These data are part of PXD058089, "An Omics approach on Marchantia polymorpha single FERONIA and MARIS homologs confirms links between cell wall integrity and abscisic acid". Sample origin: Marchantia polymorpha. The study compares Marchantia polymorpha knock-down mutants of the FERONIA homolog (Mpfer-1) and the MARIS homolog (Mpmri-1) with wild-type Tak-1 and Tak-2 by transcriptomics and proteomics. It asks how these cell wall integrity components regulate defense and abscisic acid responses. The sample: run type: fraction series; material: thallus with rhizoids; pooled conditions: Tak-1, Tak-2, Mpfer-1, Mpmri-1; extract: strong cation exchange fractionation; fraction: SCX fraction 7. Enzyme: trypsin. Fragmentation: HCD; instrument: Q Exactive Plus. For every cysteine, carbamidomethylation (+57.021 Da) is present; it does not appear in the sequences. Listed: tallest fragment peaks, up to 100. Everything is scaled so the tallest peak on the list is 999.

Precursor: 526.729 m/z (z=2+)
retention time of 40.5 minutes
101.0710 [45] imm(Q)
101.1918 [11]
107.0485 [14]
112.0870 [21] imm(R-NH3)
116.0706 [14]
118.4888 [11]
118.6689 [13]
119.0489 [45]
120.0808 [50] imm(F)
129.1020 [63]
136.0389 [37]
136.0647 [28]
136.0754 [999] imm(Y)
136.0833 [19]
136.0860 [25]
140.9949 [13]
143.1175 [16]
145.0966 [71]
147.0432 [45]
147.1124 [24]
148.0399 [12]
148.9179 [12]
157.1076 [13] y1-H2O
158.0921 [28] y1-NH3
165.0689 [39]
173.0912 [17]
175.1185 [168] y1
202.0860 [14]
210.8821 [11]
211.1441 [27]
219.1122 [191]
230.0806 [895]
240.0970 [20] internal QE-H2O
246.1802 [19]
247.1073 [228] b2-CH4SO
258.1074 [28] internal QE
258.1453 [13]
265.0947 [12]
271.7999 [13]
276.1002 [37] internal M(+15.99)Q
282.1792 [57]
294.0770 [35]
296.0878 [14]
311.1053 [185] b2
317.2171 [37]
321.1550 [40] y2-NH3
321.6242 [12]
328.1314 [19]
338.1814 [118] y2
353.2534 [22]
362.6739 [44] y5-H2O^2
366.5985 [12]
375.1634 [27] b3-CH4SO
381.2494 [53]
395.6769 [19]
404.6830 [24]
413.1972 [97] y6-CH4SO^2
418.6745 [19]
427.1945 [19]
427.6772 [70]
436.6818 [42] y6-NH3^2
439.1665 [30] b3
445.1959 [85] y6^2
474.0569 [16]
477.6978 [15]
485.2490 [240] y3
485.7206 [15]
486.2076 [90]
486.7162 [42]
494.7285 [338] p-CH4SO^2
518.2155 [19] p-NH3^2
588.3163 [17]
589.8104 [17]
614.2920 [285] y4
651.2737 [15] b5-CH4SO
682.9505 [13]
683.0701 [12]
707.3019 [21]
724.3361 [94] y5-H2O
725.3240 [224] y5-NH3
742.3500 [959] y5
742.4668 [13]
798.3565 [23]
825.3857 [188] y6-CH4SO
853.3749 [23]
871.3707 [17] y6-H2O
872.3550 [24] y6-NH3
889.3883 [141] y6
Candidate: YM(+15.99)QEFYR (confidence 99%)
Monoisotopic mass: 1051.4433 Da
Bond coverage: 6 of 6
Species: Marchantia polymorpha
Order not shown by the fragments: none